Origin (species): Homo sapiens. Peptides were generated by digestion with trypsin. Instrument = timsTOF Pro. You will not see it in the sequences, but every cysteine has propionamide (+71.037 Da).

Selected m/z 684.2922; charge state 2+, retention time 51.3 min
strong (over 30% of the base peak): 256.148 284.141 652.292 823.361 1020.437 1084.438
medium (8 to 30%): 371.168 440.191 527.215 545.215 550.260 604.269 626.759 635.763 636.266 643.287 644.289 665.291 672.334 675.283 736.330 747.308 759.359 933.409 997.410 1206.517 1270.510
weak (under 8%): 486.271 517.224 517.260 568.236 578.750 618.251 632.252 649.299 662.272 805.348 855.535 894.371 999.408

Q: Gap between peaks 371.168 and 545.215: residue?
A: The gap comes to 174.047. The residue that fits is cysteine (C) with propionamide, residue mass 174.046.

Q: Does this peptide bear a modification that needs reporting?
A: The answer is yes: oxidation on M10.

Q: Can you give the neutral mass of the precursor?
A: Using (m/z − 1.00728) × 2, the mass is 1366.570 Da.

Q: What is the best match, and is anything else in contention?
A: PWSCSADEVM(ox)R (99%)

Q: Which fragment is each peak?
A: 550.260 = y4, 665.291 = y5, 736.330 = y6, 823.361 = y7, 997.410 = y8, 1084.438 = y9, 1270.510 = y10, 635.763 = y10 2+, 284.141 = b2, 371.168 = b3, 545.215 = b4, 632.252 = b5, 672.334 = y6-CH4SO, 759.359 = y7-CH4SO, 805.348 = y7-H2O, 933.409 = y8-CH4SO, 1020.437 = y9-CH4SO, 1206.517 = y10-CH4SO, 626.759 = y10-H2O 2+, 527.215 = b4-H2O, 256.148 = a2, 517.224 = a4, 652.292 = parent-CH4SO 2+, 675.283 = parent-H2O 2+, 636.266 = y10 2+ 13C